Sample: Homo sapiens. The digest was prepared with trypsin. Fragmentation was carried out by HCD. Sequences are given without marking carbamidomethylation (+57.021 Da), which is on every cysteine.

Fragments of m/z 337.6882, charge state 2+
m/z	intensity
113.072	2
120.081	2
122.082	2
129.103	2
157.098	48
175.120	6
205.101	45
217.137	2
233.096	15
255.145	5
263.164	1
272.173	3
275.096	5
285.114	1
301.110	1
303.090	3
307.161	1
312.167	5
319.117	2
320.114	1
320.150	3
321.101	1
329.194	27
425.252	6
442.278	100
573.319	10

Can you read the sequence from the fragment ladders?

The precursor at m/z 337.6882, charge 2+, has a neutral mass of 673.362 Da.

y-ion series, C-terminus onward, starting at 19.018 (water plus a proton):
y1 175.120: +156.102 = R
y2 272.173: +97.053 = P
y3 329.194: +57.021 = G
y4 442.278: +113.084 = L/I
y5 573.319: +131.041 = M
Spacing between the final y ion and MH+: 101.05 = T

Peptide matched to the spectrum: TMLGPR, computed mass 673.358 Da. These steps cannot tell L from I.

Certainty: almost certain, 99%
Fragment assignments: 175.120: y1, 272.173: y2, 329.194: y3, 442.278: y4, 573.319: y5, 233.096: b2, 255.145: y2-NH3, 312.167: y3-NH3, 425.252: y4-NH3, 205.101: a2